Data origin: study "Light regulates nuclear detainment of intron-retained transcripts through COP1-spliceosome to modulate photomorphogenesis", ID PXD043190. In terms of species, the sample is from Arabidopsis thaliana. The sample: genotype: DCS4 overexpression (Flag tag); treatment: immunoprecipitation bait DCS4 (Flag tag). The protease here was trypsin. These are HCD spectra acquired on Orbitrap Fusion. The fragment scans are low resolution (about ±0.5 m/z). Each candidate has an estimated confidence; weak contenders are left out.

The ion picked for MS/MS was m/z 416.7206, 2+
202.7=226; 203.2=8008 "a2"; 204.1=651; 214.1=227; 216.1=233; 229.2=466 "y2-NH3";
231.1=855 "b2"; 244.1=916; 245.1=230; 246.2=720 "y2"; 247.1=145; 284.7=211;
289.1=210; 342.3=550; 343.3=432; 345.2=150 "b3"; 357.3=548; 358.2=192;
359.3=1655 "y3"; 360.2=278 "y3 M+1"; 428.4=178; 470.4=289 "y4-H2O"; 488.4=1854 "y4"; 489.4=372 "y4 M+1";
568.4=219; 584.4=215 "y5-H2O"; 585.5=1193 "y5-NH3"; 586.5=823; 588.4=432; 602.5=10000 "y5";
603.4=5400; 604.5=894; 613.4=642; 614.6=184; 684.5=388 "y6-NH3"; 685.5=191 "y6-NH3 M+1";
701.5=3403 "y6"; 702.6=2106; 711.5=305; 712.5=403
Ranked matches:
1. MVNELAR 98%
PTMs: none
Chemical formula: C34H61N11O11S
Calculated monoisotopic mass: 831.4273 Da
Bonds covered: 5 of 6
Precursor neutral mass: 831.427 Da